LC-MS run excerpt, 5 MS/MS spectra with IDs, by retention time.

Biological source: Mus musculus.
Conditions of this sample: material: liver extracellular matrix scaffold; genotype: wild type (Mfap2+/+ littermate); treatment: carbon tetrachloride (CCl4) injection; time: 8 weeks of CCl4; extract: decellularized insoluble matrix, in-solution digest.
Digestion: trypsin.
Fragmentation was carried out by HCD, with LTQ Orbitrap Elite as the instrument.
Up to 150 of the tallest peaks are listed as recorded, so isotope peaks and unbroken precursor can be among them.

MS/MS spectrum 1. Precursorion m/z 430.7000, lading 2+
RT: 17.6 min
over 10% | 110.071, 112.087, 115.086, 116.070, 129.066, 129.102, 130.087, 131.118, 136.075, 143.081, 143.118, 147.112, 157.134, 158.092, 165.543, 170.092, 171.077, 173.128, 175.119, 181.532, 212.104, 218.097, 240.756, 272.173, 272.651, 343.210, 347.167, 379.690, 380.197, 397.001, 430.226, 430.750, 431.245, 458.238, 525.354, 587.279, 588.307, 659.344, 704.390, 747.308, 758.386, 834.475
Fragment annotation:
- y1 +R, 175.119
- y2 +P, 272.173
- y3 +A, 343.210
- y4 +D, 458.238
- y5 +E, 587.279
- y6 +C(+57.02), 747.308
- y1-NH3, 158.092
- R-NH3 immonium, 112.087
Putative IDs:
1) LC(+57.02)EDAPR 99%
Modified residues: carbamidomethylation on C2; Protein match: Myosin light chain kinase, smooth muscle (Mylk, Q6PDN3); Order not shown by the fragments: none

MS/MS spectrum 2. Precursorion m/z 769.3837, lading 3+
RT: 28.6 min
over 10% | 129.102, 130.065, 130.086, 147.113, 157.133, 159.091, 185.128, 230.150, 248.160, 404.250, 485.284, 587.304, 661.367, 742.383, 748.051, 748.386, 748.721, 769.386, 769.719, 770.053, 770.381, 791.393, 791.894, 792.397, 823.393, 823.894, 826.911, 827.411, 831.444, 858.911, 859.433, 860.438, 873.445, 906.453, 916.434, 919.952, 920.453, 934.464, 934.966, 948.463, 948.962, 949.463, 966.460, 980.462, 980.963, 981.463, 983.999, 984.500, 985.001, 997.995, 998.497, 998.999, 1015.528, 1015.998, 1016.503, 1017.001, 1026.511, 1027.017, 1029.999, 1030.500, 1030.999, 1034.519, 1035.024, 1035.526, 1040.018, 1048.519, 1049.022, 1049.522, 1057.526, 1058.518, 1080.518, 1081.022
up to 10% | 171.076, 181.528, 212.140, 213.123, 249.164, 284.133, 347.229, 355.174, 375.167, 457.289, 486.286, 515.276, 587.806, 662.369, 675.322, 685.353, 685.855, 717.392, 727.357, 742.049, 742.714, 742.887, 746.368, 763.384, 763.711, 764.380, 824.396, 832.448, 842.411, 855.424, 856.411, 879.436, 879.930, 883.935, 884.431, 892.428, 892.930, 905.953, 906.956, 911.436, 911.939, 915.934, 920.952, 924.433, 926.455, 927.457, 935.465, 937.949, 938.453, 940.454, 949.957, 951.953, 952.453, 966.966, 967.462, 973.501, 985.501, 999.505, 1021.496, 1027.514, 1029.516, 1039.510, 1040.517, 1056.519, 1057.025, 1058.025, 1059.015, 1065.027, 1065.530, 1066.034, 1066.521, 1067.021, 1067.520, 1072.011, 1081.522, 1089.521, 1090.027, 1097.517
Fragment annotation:
- y1 +K, 147.113
- y2 +T, 248.160
- y3 +V, 347.229
- y4 +G, 404.250
- y6 +AW, 661.367
- y8 +PD, 873.445
- y9²⁺ +R, 515.276
- y16²⁺, 911.436
- b2 +IA, 185.128
- b5 +SGR, 485.284
- b8 +PYN, 859.433
- b15²⁺, 823.393
- b16²⁺ +A, 858.911
- b17²⁺ +W, 951.953
- b18²⁺ +G, 980.462
- b19²⁺ +V, 1029.999
- b20²⁺ +T, 1080.518
- y1-H2O, 129.102
- y1-NH3, 130.086
- y2-H2O, 230.150
- y16-CH4SO²⁺, 879.436
- b8-NH3, 842.411
- b10-NH3, 1026.511
- a2, 157.133
- a5, 457.289
- a8, 831.444
- precursor-CH4SO³⁺, 748.051
- precursor-H2O³⁺, 763.384
- precursor³⁺, 769.386
- int(PYN), 375.167
- W immonium, 159.091
- y2 13C, 249.164
- b5 13C, 486.286
- y6 13C, 662.369
- precursor-CH4SO³⁺ 13C, 748.386
- precursor-CH4SO³⁺ 13C2, 748.721
- precursor³⁺ 13C, 769.719
- precursor³⁺ 13C2, 770.053
- precursor³⁺ 13C3, 770.381
- b15²⁺ 13C, 823.894
- b15²⁺ 13C2, 824.396
- a8 13C, 832.448
- b8 13C, 860.438
- y16-CH4SO²⁺ 13C, 879.930
- y16²⁺ 13C, 911.939
- b17²⁺ 13C, 952.453
- b18²⁺ 13C, 980.963
- b18²⁺ 13C2, 981.463
- b10-NH3 13C, 1027.514
- b19²⁺ 13C, 1030.500
- b19²⁺ 13C2, 1030.999
- b20²⁺ 13C, 1081.022
- b20²⁺ 13C2, 1081.522
Putative IDs:
1) IASGRPYNPSM(+15.99)SRPDAWGVTK 99%
Modified residues: oxidation on M11; Protein match: Betaine--homocysteine S-methyltransferase 1 (Bhmt, O35490); Order not shown by the fragments: I1-A2, S3-R5, P6-N8, P9-S12, P14-D15

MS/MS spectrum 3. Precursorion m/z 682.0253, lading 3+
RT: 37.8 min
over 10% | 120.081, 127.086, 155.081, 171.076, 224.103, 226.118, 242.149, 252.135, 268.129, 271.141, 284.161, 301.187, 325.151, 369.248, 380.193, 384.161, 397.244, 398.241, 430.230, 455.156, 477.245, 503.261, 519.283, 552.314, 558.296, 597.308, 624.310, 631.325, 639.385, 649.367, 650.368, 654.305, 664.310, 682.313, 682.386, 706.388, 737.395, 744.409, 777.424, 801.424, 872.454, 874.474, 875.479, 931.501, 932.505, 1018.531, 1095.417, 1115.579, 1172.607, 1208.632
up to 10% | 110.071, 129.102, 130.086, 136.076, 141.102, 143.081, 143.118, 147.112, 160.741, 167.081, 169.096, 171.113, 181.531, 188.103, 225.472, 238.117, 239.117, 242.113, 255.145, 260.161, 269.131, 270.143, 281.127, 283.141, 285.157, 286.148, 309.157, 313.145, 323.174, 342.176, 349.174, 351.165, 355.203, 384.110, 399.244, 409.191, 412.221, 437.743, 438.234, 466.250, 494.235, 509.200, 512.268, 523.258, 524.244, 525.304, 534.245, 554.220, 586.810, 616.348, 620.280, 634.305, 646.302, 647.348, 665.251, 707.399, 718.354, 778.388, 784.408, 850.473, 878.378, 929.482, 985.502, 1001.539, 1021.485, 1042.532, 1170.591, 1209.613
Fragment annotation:
- y1 +K, 147.112
- y3 +PG, 301.187
- y4 +P, 398.241
- y6 +PG, 552.314
- y7 +P, 649.367
- y8 +G, 706.388
- y9 +A, 777.424
- y10 +P, 874.474
- y10²⁺, 437.743
- y11 +G, 931.501
- y11²⁺, 466.250
- y12 +S, 1018.531
- y13 +P, 1115.579
- y13²⁺, 558.296
- y14 +G, 1172.607
- y14²⁺, 586.810
- y18²⁺, 784.408
- b3 +AGP, 226.118
- b4 +P, 323.174
- b5 +G, 380.193
- b6 +P, 477.245
- b8 +PG, 631.325
- b9 +L, 744.409
- b10 +Q, 872.454
- b11 +G, 929.482
- b14 +PSG, 1170.591
- y1-H2O, 129.102
- y1-NH3, 130.086
- y3-NH3, 284.161
- y5-NH3, 438.234
- int(GPS-H2O), 224.103
- int(GPS), 242.113
- int(GPP), 252.135
- int(QGP), 283.141
- int(GPPG), 309.157
- int(PPGPPG), 503.261
- y4 13C, 399.244
- y7 13C, 650.368
- y10 13C, 875.479
- y11 13C, 932.505
Putative IDs:
1) AGPPGPPGLQGPSGPAGPPGPPGK 99%
Modified residues: none; Protein match: EMILIN-1 (Emilin1, Q99K41); Order not shown by the fragments: A1-P3, P7-G8, P19-G20, P22-G23

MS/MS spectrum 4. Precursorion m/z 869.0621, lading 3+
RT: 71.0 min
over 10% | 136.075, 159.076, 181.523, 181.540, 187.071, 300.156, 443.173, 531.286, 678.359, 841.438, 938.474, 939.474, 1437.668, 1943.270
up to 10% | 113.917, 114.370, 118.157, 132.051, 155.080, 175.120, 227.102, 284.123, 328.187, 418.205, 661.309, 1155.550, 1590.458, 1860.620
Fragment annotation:
- y1 +R, 175.120
- y3 +QD, 418.205
- y4 +I, 531.286
- y5 +F, 678.359
- y7 +PY, 938.474
- y12, 1437.668
- b2 +DA, 187.071
- b3 +L, 300.156
- a2, 159.076
- int(GP), 155.080
- int(PE), 227.102
- int(GPE), 284.123
- int(LVD), 328.187
- Y immonium, 136.075
- y7 13C, 939.474
Putative IDs:
1) DALVDFSEQYGPETDPYFIQDR 90%
Modified residues: none; Protein match: Latent-transforming growth factor beta-binding protein 1 (Ltbp1, Q8CG19); Order not shown by the fragments: D1-A2, V4-Y10, G11-D15, P16-Y17, Q20-D21

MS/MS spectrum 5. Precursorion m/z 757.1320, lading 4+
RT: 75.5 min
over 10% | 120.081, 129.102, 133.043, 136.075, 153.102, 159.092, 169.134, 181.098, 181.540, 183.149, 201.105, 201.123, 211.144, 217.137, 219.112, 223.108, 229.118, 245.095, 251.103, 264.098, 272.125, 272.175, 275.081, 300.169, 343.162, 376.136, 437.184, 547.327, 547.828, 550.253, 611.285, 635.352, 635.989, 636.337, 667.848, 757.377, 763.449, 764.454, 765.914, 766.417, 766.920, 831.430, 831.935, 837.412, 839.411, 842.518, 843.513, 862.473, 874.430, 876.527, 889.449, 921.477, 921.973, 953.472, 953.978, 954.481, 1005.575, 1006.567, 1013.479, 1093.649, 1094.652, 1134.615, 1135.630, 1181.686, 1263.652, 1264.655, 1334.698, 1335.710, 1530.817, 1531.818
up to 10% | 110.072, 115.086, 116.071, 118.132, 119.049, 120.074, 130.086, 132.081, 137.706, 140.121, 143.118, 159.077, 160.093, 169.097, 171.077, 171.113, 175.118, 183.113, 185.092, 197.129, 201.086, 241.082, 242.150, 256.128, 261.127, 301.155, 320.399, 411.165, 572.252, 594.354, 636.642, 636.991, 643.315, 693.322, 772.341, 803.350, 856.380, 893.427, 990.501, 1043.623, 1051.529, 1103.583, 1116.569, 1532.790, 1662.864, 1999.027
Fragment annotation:
- y1 +R, 175.118
- y5, 635.352
- y6 +K, 763.449
- y7 +I, 876.527
- y8 +E, 1005.575
- y9 +E, 1134.615
- y10 +E, 1263.652
- y11 +A, 1334.698
- y11²⁺, 667.848
- y13 +PV, 1530.817
- y13²⁺, 765.914
- y14²⁺ +M, 831.430
- y16²⁺ +PM(+15.99), 953.472
- y16³⁺, 635.989
- b2 +SY, 251.103
- b3 +W, 437.184
- y16-CH4SO²⁺, 921.477
- a2, 223.108
- int(PM(+15.99)M), 376.136
- Y immonium, 136.075
- W immonium, 159.092
- W immonium 13C, 160.093
- y6 13C, 764.454
- y13²⁺ 13C, 766.417
- y13²⁺ 13C2, 766.920
- y14²⁺ 13C, 831.935
- y16-CH4SO²⁺ 13C, 921.973
- y16²⁺ 13C, 953.978
- y16²⁺ 13C2, 954.481
- y10 13C, 1264.655
- y11 13C, 1335.710
- y13 13C, 1531.818
Putative IDs:
1) SYWLSTTAPLPM(+15.99)MPVAEEEIKPYISR 95%
Modified residues: oxidation on M12; Protein match: Collagen alpha-2(IV) chain (Col4a2, P08122); Order not shown by the fragments: S1-Y2, L4-L10, P11-M12, P14-V15, P22-S25